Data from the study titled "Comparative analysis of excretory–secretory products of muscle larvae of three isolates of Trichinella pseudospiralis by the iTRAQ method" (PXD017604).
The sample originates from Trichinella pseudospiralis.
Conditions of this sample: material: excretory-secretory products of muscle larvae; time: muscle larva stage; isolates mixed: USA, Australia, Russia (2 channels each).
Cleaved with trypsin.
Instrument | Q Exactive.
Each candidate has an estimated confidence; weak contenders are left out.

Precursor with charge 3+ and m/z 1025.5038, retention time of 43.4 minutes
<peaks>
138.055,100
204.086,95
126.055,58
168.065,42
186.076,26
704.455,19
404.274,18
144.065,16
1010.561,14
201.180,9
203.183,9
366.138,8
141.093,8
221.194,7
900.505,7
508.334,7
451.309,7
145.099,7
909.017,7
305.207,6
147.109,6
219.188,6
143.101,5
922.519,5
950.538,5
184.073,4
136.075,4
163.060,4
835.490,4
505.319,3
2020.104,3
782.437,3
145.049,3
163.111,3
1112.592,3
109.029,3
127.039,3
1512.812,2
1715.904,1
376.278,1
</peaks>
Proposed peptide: [iTRAQ8plex]-VTYN[Glycan:HexNAc3Hex4]LSMPVGK[iTRAQ8plex] - very likely
PTMs: an iTRAQ 8-plex tag on the N-terminus, an N-glycan of composition HexNAc3Hex4 on N4 and an iTRAQ 8-plex tag on K11 | Chemical formula: C116[13C]14H216N22[15N]2O57S | Calculated monoisotopic mass: 3073.4872 Da | Bonds covered: 8 of 10 | Order not fixed by the main ion series: Y3-N4, P8-V9
Interpreted peaks:
- immonium Y, 136.075
- HexNAc fragment oxonium, 138.055
- HexNAc fragment oxonium, 144.065
- HexNAc-2H2O oxonium, 168.065
- HexNAc-H2O oxonium, 186.076
- HexNAc oxonium, 204.086
- intact tag, 305.207
- HexHexNAc oxonium, 366.138
- b1, 404.274
- y1, 451.309
- b2, 505.319
- y2, 508.334
- y4, 704.455
- b4, 782.437
- y5, 835.490
- Y0 2+, 909.017
- y6, 922.519
- Y1 2+, 1010.561
- Y1, 2020.104